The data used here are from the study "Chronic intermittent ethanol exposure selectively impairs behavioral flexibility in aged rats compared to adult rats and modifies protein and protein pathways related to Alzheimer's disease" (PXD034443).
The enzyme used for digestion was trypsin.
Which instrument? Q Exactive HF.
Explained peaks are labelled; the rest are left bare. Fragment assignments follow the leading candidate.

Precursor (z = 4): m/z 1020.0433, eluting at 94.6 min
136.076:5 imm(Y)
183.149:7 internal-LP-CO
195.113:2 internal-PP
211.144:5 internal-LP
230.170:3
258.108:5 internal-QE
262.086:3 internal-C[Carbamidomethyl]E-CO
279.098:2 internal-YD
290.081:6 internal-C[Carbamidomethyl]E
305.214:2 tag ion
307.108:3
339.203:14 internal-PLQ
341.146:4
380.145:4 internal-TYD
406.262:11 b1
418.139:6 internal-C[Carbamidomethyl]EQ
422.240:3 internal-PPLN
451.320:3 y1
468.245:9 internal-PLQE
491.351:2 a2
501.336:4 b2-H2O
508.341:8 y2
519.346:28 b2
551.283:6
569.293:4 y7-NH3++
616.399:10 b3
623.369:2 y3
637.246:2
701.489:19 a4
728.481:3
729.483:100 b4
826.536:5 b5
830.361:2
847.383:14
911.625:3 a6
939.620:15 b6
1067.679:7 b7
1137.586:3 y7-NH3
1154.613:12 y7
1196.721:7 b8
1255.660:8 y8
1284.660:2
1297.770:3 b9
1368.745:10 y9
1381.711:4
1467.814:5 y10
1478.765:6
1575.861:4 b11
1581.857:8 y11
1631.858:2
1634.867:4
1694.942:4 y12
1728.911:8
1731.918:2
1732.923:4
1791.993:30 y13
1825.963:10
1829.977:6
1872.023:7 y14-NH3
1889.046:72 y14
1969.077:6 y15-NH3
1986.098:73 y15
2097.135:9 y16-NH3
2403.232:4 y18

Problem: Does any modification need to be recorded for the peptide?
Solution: Modified: yes (a TMTpro tag on the N-terminus, carbamidomethylation on C13 and a TMTpro tag on K30).

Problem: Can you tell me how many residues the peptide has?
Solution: The peptide has 30 residues.

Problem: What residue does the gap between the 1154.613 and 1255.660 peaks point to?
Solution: The gap is 101.047, which matches threonine (T), residue mass 101.048.

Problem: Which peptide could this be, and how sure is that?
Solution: [TMTpro]-TLPIPLQETYDVC[Carbamidomethyl]EQPPPLNVLTPYRDDGK[TMTpro]
Probability correct: 99%

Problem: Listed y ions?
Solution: y1, y2, y3, y7, y8, y9, y10, y11, y12, y13, y14, y15 and y18.

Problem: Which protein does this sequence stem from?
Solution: Actin-binding protein WASF1 (Wasf1, Q5BJU7), residues 116 to 145.

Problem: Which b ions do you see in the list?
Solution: b1, b2, b3, b4, b5, b6, b7, b8, b9 and b11.

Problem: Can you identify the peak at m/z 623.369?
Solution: The m/z 623.369 peak is y3, meaning the last 3 residues (DGK), charge 1+.